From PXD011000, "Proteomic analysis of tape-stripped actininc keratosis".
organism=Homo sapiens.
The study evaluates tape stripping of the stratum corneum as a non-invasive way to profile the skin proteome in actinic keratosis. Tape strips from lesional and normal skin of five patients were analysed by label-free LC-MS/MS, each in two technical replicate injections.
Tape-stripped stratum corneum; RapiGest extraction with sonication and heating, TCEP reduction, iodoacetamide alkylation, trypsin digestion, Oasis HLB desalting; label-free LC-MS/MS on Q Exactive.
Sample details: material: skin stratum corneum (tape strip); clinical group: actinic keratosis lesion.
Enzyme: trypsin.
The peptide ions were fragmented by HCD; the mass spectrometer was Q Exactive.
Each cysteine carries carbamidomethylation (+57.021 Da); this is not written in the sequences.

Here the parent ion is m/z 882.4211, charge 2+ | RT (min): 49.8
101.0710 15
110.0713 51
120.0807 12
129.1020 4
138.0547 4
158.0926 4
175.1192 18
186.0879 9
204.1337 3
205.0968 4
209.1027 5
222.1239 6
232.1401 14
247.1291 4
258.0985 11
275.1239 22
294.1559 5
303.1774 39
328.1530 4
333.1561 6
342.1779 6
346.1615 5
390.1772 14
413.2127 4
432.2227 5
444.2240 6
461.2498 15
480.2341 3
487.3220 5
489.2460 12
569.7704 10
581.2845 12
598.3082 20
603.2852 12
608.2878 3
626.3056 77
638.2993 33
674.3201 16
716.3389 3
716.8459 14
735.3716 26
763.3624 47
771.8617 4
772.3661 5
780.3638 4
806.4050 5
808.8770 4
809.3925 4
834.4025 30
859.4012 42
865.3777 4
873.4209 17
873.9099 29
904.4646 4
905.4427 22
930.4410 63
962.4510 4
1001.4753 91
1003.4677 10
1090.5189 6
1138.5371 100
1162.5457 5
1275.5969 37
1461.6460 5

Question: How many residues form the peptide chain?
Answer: Its length is 18 residues.

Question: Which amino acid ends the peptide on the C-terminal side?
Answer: R (arginine).

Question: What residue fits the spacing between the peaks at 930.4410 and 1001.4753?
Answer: The residue mass of alanine (A) is 71.0371, which matches the gap of 71.0343.

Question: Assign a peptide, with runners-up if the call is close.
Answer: FGQGVHHAAGQAGNEAGR
Posterior probability: 0.99

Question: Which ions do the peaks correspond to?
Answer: 101.0710 imm(Q) | 110.0713 imm(H) | 120.0807 imm(F) | 158.0926 y1-17 | 175.1192 y1 | 186.0879 int GQ | 205.0968 b2 | 209.1027 int HA | 232.1401 y2 | 247.1291 int HH-28 | 275.1239 int HH | 294.1559 int GVH | 303.1774 y3 | 333.1561 b3 | 342.1779 int GQGV | 346.1615 int HHA | 390.1772 b4 | 432.2227 y4 | 461.2498 a5 | 489.2460 b5 | 569.7704 y12^2 | 581.2845 b12^2 | 598.3082 a6 | 603.2852 y6 | 608.2878 b6-18 | 626.3056 b6 | 638.2993 y13^2 | 674.3201 y7 | 716.3389 y15^2 | 735.3716 a7 | 763.3624 b7 | 771.8617 y16-17^2 | 772.3661 y16-17^2 13C | 806.4050 a8 | 808.8770 y17^2 | 834.4025 b8 | 859.4012 y9 | 873.4209 prec-18^2 | 873.9099 prec-17^2 | 905.4427 b9 | 930.4410 y10 | 962.4510 b10 | 1001.4753 y11 | 1090.5189 b11 | 1138.5371 y12 | 1275.5969 y13 | 1461.6460 b15

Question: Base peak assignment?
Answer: That peak, m/z 1138.5371, is y12: the last 12 residues (HAAGQAGNEAGR), charge 1+.

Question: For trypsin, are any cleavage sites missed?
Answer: No missed sites.

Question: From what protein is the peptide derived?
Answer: Suprabasin (SBSN, Q6UWP8), residues 170 to 187.

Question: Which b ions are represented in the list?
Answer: b2, b3, b4, b5, b6, b7, b8, b9, b10, b11, b12 and b15.